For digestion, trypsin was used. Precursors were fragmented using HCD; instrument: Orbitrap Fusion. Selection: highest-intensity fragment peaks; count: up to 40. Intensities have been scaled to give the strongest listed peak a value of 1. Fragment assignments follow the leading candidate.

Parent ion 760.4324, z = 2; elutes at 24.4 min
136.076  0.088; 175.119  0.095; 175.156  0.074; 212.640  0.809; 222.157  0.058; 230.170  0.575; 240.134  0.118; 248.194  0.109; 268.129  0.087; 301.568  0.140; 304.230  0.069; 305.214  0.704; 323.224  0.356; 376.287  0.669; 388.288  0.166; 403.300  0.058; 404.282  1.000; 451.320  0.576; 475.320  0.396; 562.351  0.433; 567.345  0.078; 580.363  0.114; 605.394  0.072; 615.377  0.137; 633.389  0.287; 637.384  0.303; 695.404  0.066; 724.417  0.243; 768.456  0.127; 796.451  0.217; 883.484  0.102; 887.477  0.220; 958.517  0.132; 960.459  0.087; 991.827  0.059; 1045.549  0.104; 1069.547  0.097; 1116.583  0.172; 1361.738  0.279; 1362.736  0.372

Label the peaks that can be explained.
imm Y 136.076, intact tag 305.214, a1 376.287, b1 404.282, y1 451.320, b2 475.320, b3 562.351, y2 580.363, a4 605.394, b4-H2O 615.377, b4 633.389, y3 637.384, y4 724.417, a5 768.456, b5 796.451, b6 883.484, y5 887.477, y6 958.517, y7 1045.549, b8 1069.547, y8 1116.583

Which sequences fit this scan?
[TMTpro]-VASAYSGEK[TMTpro], 99%